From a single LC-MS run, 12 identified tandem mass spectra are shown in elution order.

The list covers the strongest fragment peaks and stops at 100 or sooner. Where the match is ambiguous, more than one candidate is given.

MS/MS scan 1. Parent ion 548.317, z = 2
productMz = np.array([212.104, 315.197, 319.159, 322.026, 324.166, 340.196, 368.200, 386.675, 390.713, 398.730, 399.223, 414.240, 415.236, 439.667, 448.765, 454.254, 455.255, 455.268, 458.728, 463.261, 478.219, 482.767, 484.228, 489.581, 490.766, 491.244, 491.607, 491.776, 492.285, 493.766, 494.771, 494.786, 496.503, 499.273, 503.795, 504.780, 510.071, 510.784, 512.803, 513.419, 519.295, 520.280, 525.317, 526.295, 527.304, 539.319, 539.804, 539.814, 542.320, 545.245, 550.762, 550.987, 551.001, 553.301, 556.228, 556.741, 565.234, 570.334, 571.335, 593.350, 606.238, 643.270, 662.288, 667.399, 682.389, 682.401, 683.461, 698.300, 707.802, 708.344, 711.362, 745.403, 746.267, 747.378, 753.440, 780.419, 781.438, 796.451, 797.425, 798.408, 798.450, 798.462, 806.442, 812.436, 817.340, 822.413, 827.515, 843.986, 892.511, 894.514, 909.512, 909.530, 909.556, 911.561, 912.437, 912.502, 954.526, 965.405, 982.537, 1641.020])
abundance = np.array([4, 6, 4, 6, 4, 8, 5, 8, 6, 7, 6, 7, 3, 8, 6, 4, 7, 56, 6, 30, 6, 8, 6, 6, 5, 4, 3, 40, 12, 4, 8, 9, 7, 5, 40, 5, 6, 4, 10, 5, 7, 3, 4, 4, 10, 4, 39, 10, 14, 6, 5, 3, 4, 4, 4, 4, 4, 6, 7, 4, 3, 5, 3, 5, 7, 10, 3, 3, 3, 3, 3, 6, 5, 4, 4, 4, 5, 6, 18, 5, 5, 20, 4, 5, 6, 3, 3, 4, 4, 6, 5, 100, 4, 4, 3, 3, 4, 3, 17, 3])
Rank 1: IGKDRPNKPA (prob. 99%)
Modifications: none | Backbone bonds with an ion: 9 of 9 | Protein match: Carboxypeptidase B (Cpb1, B2RS76) | Species: Mus musculus
Peak labels:
ion	m/z
internal PN	212.104
y3	315.197
y7++	399.223
b4	414.240
y8-H2O++	454.254
b8++	455.268
y8++	463.261
y9-H2O++	482.767
y9++	491.776
b9-H2O++	494.786
b9++	503.795
y5	526.295
p-H2O++	539.319
p-NH3++	539.804
b5-NH3	553.301
b5	570.334
b6	667.399
y6	682.401
a7	753.440
b7	781.438
y7	797.425
b8-NH3	892.511
b8	909.530
y9	982.537

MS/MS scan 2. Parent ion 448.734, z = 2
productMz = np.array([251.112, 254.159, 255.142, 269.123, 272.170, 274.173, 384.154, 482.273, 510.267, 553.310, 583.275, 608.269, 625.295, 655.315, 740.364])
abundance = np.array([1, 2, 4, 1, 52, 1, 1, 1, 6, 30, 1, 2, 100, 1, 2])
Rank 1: PQNGIDPR (prob. 90%)
Modifications: none | Backbone bonds with an ion: 2 of 7 | Protein match: Protein FAM83G (Fam83g, Q5SWY7) | Species: Mus musculus
Peak labels:
ion	m/z
y2-H2O	254.159
y2-NH3	255.142
y2	272.170
y4-H2O	482.273
b5	510.267
b6-NH3	608.269
b6	625.295

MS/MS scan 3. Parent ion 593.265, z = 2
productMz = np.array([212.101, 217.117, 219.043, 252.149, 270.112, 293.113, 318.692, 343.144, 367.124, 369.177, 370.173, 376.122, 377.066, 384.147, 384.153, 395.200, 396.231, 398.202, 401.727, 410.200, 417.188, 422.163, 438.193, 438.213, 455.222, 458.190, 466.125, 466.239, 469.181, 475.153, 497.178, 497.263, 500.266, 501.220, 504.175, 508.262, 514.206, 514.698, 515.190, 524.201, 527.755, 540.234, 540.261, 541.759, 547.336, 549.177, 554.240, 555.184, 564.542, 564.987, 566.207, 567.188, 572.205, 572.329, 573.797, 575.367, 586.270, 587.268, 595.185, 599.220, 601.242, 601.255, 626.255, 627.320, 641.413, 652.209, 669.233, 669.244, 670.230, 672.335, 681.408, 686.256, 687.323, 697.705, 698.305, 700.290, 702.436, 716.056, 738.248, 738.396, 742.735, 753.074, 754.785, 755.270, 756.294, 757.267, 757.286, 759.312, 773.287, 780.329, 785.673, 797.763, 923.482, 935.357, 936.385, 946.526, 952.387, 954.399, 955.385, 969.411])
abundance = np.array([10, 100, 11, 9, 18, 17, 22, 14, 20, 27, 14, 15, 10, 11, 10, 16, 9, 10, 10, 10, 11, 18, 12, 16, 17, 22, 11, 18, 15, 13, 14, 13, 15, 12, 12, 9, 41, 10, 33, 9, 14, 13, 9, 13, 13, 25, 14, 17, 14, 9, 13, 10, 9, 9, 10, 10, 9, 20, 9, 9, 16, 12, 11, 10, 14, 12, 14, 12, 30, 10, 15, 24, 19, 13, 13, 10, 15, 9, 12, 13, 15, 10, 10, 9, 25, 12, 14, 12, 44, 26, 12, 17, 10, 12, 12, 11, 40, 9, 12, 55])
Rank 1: GDPNMGNSPVPT (prob. 99%)
Modifications: none | Backbone bonds with an ion: 7 of 11 | Protein match: Bile salt-activated lipase (Cel, Q64285) | Species: Mus musculus
Peak labels:
ion	m/z
y2	217.117
b3	270.112
internal PNM	343.144
b4-NH3	367.124
b4	384.153
internal NSPV	398.202
b5-H2O	497.178
y5	500.266
internal PNMGN	514.206
b5	515.190
b6-NH3	555.184
b6	572.205
internal PNMGNS	601.242
b7-NH3	669.233
b7	686.256
b8-H2O	755.270
b8	773.287
b10-NH3	952.387
b10	969.411

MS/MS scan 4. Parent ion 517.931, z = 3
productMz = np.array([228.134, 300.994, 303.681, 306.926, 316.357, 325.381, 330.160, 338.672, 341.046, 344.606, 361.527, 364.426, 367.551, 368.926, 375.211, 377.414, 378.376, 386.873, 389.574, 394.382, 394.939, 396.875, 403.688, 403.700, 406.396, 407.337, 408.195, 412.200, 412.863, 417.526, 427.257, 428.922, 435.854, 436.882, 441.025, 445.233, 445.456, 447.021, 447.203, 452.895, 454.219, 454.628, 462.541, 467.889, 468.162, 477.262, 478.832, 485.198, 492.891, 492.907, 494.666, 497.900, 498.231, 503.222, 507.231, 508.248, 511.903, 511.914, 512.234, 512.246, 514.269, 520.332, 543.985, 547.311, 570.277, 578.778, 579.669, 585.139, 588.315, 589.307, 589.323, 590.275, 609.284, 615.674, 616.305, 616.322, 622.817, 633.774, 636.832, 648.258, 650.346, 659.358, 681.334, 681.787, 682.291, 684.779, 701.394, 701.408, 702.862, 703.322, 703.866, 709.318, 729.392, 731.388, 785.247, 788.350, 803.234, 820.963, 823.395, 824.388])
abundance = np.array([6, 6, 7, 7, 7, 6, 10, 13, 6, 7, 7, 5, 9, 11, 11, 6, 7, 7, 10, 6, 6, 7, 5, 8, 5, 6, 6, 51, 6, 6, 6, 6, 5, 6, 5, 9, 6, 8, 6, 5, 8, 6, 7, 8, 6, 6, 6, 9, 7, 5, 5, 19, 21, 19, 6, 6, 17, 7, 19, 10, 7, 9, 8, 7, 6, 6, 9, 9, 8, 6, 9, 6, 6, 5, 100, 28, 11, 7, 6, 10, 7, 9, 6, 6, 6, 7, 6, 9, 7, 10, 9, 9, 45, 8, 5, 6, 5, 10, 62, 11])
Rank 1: SRDSGLLPQIHEAE (prob. 90%)
Modifications: none | Backbone bonds with an ion: 5 of 13 | Protein match: CUB and zona pellucida-like domain-containing protein 1 (Cuzd1, P70412) | Species: Mus musculus
Peak labels:
ion	m/z
y7-NH3++	403.688
y7++	412.200
y4	485.198
b5	503.222
internal QIHE	508.248
p-NH3+++	512.246
y11-H2O++	588.315
b6	616.305
a7	701.394
b13++	702.862
y6-NH3	709.318
b7	729.392
y7	823.395

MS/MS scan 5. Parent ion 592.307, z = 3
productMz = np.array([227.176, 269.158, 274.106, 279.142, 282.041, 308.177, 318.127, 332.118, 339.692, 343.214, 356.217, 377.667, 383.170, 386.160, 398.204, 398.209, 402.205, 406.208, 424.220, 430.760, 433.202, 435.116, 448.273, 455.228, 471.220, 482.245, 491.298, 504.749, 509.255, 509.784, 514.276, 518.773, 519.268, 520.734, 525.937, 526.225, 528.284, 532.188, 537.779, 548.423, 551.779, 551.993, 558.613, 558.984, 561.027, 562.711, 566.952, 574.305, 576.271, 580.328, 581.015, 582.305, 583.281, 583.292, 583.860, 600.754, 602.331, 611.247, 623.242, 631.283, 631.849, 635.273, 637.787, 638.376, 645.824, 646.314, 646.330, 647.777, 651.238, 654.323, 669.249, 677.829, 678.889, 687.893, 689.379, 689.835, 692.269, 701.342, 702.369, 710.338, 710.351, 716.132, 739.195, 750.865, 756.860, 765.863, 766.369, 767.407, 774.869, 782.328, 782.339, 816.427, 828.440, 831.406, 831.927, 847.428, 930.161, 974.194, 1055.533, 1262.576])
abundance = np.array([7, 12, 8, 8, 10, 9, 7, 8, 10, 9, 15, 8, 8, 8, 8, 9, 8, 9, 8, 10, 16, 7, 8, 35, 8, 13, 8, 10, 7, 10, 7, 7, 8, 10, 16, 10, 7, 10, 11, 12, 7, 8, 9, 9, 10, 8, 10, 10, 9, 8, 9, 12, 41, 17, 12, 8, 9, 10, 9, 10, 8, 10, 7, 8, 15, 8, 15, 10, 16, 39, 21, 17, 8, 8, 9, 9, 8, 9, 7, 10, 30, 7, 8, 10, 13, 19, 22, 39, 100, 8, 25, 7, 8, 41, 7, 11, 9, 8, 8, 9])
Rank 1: IIEESGEHIIAGAGELH (prob. 99%)
Modifications: none | Backbone bonds with an ion: 10 of 16 | Protein match: Elongation factor 2 (Eef2, P58252) | Species: Mus musculus
Peak labels:
ion	m/z
b2	227.176
y2	269.158
b3	356.217
y3	398.204
y4	455.228
b9++	504.749
y6	583.281
y13++	645.824
y13++ isotope	646.330
y7	654.323
y14-H2O++	701.342
y14++	710.351
y15-H2O++	765.863
y15-H2O++ isotope	766.369
y8	767.407
y15++	774.869
y16++	831.406

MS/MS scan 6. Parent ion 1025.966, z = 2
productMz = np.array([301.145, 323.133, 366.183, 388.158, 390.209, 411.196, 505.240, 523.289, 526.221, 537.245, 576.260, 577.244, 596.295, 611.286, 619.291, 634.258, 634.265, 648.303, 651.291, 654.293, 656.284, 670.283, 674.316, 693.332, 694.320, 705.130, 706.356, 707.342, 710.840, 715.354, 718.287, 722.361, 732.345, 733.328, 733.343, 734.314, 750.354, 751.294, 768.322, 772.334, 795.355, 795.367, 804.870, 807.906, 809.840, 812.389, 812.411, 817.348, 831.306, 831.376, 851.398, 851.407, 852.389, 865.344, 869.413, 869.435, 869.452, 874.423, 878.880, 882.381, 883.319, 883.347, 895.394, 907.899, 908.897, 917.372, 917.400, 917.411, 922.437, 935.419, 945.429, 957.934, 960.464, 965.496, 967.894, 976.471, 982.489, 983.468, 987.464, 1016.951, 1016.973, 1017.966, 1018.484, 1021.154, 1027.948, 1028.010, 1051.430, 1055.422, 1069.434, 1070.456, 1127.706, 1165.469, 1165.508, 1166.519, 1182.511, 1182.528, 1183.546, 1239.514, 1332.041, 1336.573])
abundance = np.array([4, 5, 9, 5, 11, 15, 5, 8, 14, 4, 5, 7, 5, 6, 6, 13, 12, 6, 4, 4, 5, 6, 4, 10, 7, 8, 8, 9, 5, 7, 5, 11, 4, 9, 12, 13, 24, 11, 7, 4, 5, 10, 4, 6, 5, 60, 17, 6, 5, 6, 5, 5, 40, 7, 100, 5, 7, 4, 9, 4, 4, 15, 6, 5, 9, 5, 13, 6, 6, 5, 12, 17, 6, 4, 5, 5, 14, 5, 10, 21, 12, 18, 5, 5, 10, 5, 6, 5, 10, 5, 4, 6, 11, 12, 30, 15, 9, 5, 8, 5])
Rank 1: [Gln->pyro-Glu]-QNGKDQNDWIGPPNNNGVT (prob. 99%)
Modifications: cyclisation to pyroglutamate on the N-terminus | Backbone bonds with an ion: 10 of 18
Peak labels:
ion	m/z
b4	411.196
b5	526.221
b6	654.293
b7-NH3	751.294
b7	768.322
y8-NH3	795.367
y8	812.389
b15++	831.376
y9-H2O	851.398
y9-NH3	852.389
b8-H2O	865.344
y9	869.413
b8	883.347
b17-H2O++	907.899
b18-NH3++	957.934
y10	982.489
p-H2O++	1016.951
b9-H2O	1051.430
b9	1069.434
b10-NH3	1165.508
b10-NH3 isotope	1166.519
b10	1182.511
b11	1239.514
b12	1336.573

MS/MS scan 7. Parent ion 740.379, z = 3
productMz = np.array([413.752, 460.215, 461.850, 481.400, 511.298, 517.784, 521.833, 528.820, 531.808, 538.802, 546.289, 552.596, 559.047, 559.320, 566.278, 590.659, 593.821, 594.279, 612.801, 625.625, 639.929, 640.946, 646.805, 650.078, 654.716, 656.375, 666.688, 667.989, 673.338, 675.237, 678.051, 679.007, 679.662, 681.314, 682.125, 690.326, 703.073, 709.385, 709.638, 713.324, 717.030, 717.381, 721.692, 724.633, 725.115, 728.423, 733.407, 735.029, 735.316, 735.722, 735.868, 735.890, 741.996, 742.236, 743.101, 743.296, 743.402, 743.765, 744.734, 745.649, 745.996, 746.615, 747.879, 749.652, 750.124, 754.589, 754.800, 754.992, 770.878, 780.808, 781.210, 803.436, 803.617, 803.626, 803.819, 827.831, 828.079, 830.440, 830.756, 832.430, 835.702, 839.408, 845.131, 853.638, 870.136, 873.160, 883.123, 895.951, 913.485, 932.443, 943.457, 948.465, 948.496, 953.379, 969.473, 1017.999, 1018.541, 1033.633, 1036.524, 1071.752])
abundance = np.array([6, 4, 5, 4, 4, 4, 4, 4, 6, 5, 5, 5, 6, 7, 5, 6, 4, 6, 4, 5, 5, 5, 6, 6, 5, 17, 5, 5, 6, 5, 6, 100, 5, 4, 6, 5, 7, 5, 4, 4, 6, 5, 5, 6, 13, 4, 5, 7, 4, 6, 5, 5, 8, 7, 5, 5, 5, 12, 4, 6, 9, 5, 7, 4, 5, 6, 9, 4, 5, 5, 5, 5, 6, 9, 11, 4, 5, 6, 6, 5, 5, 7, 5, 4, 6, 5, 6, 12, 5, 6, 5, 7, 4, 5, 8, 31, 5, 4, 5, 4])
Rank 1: AIPFQSPRNSGSFSSPSISPR (prob. 90%)
Modifications: none | Backbone bonds with an ion: 7 of 20 | Protein match: Microtubule-associated tumor suppressor 1 homolog (Mtus1, Q5HZI1) | Species: Mus musculus
Peak labels:
ion	m/z
y5	559.320
b12-H2O++	612.801
y6	656.375
y19+++	679.007
y7	743.402
y8	830.440
y17++	895.951
y18++	969.473
y19++	1017.999

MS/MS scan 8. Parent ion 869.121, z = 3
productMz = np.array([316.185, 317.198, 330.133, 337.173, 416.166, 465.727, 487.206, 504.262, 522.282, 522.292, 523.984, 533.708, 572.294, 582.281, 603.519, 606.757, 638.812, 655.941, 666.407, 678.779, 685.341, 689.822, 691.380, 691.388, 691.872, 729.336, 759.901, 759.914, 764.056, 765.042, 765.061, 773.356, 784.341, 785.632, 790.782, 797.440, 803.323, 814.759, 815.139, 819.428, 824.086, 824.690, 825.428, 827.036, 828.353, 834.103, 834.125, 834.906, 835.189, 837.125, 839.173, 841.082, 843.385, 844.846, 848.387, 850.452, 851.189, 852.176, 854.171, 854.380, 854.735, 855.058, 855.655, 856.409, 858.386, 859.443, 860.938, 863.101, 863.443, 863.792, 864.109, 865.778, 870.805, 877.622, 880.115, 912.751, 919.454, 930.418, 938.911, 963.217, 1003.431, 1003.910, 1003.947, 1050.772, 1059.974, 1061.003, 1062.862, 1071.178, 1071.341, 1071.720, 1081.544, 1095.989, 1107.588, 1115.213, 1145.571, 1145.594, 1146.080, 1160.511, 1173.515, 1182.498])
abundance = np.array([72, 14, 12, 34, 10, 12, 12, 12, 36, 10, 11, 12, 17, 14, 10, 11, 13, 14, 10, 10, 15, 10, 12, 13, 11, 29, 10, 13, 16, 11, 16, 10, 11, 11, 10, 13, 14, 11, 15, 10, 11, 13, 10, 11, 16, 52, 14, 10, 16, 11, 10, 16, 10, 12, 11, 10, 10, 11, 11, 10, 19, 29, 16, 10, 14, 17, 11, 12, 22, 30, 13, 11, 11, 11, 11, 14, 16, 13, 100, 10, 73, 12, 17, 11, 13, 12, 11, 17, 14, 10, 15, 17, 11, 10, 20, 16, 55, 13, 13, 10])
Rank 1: RSASRDSGLLPQIHEAEISNQPLS (prob. 90%)
Modifications: none | Backbone bonds with an ion: 7 of 23 | Protein match: CUB and zona pellucida-like domain-containing protein 1 (Cuzd1, P70412) | Species: Mus musculus
Peak labels:
ion	m/z
y3	316.185
b6++	337.173
b10++	522.282
b13++	691.380
b14++	759.914
p-H2O+++	863.101
p-NH3+++	863.443
b20++	1081.544
b21++	1145.571
y21++	1146.080

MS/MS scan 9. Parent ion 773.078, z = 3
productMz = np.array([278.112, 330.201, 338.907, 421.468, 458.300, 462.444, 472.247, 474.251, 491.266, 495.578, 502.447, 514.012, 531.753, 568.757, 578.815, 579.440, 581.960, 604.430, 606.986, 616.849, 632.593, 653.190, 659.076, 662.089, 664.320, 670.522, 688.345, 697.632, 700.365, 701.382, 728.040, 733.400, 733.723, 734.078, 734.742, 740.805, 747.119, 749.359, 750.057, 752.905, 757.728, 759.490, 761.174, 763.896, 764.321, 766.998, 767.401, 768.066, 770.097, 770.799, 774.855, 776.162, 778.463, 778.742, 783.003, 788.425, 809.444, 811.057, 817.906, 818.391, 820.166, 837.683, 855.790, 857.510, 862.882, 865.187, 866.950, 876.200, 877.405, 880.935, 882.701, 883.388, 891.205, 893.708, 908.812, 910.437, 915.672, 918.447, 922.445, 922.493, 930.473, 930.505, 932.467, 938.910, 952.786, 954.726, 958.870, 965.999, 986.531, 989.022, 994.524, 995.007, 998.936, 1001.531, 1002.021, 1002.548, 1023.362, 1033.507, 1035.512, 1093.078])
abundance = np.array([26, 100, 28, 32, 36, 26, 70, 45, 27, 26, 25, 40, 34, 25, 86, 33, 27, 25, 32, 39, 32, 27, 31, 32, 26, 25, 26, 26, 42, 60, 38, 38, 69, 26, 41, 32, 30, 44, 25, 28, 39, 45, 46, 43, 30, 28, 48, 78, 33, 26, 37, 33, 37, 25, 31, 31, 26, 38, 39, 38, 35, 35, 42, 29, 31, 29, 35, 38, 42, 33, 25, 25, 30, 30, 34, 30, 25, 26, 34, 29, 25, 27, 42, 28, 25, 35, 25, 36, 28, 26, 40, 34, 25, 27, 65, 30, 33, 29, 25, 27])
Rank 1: NTKQIDFWKPDSATQVKPLT (prob. 90%)
Modifications: none | Backbone bonds with an ion: 10 of 19 | Protein match: Carboxypeptidase B (Cpb1, B2RS76) | Species: Mus musculus
Peak labels:
ion	m/z
y3	330.201
y4	458.300
b4	472.247
y11++	578.815
b6	700.365
y18+++	701.382
p-NH3+++	767.401
y14++	809.444
y8	857.510
y15++	866.950
b15++	880.935
b16++	930.473
b17++	994.524
b8	1033.507
y19-H2O++	1093.078

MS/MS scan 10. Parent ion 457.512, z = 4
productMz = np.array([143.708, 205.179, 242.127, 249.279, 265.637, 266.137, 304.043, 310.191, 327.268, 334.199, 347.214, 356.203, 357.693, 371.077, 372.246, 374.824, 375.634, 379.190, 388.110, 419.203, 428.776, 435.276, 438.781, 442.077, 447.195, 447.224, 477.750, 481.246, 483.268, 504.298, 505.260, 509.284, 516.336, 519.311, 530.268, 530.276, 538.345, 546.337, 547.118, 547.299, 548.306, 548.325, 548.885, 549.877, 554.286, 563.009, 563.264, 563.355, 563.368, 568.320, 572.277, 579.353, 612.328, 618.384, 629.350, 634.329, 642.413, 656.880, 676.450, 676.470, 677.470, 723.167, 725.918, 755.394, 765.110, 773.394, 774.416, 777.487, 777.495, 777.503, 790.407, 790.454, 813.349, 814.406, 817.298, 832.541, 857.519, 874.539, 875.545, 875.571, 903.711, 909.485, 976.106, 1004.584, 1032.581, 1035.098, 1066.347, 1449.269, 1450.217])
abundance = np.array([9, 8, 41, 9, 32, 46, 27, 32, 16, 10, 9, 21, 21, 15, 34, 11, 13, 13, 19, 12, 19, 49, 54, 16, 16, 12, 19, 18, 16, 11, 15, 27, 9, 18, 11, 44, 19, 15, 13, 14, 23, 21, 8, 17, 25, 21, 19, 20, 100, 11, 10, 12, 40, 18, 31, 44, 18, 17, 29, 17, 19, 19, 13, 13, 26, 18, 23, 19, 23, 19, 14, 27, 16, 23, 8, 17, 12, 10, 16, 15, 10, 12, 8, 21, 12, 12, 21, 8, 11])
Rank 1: KRFDVSGYPTLKIFR (prob. 99%)
Modifications: none | Backbone bonds with an ion: 7 of 14 | Protein match: Protein disulfide-isomerase A4 (Pdia4, P08003) | Species: Mus musculus
Peak labels:
ion	m/z
b4-NH3++	265.637
internal RFD	419.203
y7-H2O++	428.776
y3	435.276
y8++	519.311
b4-NH3	530.276
y4-NH3	546.337
b4	547.299
y4	563.368
b5-NH3	629.350
y5	676.450
b7-NH3	773.394
y6	777.495
b7	790.407
y7-NH3	857.519
y7	874.539

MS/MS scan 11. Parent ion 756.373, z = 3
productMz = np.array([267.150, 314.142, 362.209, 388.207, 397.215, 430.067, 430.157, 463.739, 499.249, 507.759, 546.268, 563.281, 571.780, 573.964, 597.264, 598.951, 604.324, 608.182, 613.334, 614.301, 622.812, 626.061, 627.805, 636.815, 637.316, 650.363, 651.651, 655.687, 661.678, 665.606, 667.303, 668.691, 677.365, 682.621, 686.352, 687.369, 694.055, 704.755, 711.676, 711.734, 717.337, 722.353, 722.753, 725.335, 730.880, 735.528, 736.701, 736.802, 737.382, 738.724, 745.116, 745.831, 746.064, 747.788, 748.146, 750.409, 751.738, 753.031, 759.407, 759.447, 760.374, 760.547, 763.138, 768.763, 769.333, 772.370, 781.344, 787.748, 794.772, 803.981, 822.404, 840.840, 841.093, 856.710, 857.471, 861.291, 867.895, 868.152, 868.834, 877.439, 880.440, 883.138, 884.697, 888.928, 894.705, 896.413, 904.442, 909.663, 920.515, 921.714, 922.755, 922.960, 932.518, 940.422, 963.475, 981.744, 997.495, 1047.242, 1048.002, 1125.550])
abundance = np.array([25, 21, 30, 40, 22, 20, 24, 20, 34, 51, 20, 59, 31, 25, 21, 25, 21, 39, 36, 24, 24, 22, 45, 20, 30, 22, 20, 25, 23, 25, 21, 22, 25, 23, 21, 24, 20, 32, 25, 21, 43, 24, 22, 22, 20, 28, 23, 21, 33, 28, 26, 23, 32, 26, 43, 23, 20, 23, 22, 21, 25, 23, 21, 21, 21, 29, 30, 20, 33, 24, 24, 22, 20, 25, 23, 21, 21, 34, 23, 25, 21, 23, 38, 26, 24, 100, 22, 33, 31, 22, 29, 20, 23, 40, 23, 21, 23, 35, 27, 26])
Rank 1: EVRLDPTDAQFVDAIHTDAGP (prob. 90%)
Modifications: none | Backbone bonds with an ion: 9 of 20 | Protein match: Pancreatic triacylglycerol lipase (Pnlip, Q6P8U6) | Species: Mus musculus
Peak labels:
ion	m/z
b7-H2O++	397.215
b8++	463.739
b9++	499.249
b10++	563.281
y11++	571.780
y6	597.264
b5	613.334
b11-H2O++	627.805
b11++	636.815
b11++ isotope	637.316
b12++	686.352
y9	896.413
b16++	904.442
b9	997.495
b19++	1048.002
b10	1125.550

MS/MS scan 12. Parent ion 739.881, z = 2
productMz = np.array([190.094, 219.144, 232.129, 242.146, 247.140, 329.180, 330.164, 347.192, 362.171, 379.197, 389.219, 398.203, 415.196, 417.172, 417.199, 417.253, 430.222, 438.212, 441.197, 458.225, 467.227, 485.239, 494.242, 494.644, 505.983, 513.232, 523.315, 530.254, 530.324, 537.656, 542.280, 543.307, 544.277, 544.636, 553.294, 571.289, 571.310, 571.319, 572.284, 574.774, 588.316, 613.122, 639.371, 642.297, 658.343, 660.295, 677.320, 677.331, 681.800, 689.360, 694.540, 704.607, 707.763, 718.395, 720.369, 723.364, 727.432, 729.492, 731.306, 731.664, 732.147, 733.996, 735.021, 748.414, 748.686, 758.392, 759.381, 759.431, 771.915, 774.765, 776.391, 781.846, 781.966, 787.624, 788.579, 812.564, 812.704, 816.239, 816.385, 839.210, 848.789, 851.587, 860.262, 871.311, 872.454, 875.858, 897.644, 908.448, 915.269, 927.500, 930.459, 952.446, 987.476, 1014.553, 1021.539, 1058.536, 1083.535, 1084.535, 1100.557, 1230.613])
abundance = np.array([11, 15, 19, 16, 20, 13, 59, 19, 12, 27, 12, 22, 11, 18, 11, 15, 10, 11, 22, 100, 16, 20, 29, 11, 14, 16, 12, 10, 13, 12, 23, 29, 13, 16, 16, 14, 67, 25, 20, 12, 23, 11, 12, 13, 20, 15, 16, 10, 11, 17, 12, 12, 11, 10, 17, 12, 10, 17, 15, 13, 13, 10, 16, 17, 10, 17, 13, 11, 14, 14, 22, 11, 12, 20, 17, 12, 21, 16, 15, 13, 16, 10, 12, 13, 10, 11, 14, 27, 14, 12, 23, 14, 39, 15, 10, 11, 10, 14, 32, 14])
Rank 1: SELQLSTGNGLFVN (prob. 99%)
Modifications: none | Backbone bonds with an ion: 9 of 13
Peak labels:
ion	m/z
y2	232.129
internal QLS	329.180
b3	330.164
y3-NH3	362.171
y3	379.197
internal GLFV	417.253
b4-NH3	441.197
b4	458.225
b5-H2O	553.294
b5	571.310
b6	658.343
y7	720.369
b7	759.381
y9	908.448
b9	930.459
b10	987.476
y10	1021.539
b11-NH3	1083.535
b11	1100.557
b12-NH3	1230.613

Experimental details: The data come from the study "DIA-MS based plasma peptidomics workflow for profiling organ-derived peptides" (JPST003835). Sample organism: Mus musculus. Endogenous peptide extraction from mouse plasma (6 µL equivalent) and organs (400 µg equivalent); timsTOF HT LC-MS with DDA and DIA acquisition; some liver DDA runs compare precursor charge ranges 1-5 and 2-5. Recorded for this sample: material: pancreas; extract: endogenous peptide extract. Undigested sample; no protease applied. The experiment used timsTOF HT as its mass spectrometer.